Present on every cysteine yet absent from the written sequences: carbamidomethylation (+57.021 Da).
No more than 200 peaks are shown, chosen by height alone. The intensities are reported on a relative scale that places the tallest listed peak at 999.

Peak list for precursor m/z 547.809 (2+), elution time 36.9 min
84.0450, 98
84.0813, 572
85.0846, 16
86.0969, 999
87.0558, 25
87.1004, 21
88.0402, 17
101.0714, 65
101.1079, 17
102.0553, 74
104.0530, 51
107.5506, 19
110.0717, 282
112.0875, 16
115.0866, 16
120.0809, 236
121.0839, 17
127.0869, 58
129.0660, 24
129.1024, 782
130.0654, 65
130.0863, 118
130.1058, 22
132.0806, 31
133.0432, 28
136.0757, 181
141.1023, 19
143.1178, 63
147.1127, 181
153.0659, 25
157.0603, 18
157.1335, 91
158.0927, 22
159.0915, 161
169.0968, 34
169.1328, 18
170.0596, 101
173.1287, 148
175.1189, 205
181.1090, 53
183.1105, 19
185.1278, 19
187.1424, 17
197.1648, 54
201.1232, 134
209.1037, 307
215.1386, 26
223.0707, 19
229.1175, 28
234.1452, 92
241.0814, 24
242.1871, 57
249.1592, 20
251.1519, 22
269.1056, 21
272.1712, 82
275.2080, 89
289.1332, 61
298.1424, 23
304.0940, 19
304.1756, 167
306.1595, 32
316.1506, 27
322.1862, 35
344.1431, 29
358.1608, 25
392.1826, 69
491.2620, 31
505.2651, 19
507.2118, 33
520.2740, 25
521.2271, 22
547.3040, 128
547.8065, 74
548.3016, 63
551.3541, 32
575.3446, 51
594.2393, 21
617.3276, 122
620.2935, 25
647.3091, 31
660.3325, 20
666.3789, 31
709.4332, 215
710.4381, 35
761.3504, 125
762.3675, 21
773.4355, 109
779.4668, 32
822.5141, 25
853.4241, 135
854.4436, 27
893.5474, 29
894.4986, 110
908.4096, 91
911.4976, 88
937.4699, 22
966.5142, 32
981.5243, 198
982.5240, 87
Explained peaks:
147.1127 → y1 +K
275.2080 → y2 +K
551.3541 → y4 +YI
666.3789 → y5 +D
779.4668 → y6 +L
894.4986 → y7 +D
981.5243 → y8 +S
491.2620 → y8^2+
201.1232 → b2 +IS
316.1506 → b3 +D
129.1024 → y1-H2O
130.0863 → y1-NH3
183.1105 → b2-H2O
298.1424 → b3-H2O
173.1287 → a2
547.8065 → precursor^2+
344.1431 → internal-DLD
392.1826 → internal-LDY
505.2651 → internal-LDYI
507.2118 → internal-DLDY
520.2740 → internal-DYIK
84.0813 → imm. K-NH3
86.0969 → imm. L/I
88.0402 → imm. D
101.1079 → imm. K
136.0757 → imm. Y
85.0846 → imm. K-NH3 iso1
87.1004 → imm. L/I iso1
130.1058 → y1-H2O iso1
982.5240 → y8 iso1
Candidates:
1. ISDLDYIKK, probability 0.99
Modified residues: none; Formula: C50H83N11O16; Calculated monoisotopic mass: 1093.6019 Da; Measured neutral mass: 1093.603 Da; Order not shown by the fragments: Y6-I7

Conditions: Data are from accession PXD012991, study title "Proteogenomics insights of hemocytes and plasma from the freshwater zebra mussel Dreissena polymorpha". Biological source: Dreissena polymorpha. Protein digestion was performed with trypsin. MS used: Q Exactive.